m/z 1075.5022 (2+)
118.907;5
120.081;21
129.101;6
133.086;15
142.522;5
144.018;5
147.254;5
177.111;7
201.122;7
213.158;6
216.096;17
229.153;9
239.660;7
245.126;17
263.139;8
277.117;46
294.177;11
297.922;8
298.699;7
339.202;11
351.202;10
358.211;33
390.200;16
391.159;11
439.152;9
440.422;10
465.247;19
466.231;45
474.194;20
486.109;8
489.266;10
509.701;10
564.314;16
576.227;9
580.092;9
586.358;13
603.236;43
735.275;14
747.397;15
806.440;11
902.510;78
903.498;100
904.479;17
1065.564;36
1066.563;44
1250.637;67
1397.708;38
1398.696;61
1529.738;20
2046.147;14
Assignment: FENTEMFGQYPLQVNGFK at M+1, 0.85
Modified residues: none; Theoretical neutral mass: 2147.9986 Da; Matched intensity: 49%; Species: Homo sapiens; Residues the ladder does not order: F1-E2, T4-M6, G8-Q9, P11-Q13, F17-K18
Marked peaks: 902.510 (y8), 1250.637 (y11), 277.117 (b2), 1066.563 (y9 isotope), 603.236 (b5-H2O), 1397.708 (y12), 1065.564 (y9), 120.081 (imm F), 474.194 (b4-H2O), 465.247 (y4), 216.096 (int NT), 564.314 (y5), 735.275 (b6-NH3), 294.177 (y2), 339.202 (int PLQ), 391.159 (b3), 351.202 (y3), 129.101 (y1-H2O)

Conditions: Material from Homo sapiens was analysed. The protein sample was treated with trypsin for digestion. For these spectra the fragmentation method was HCD.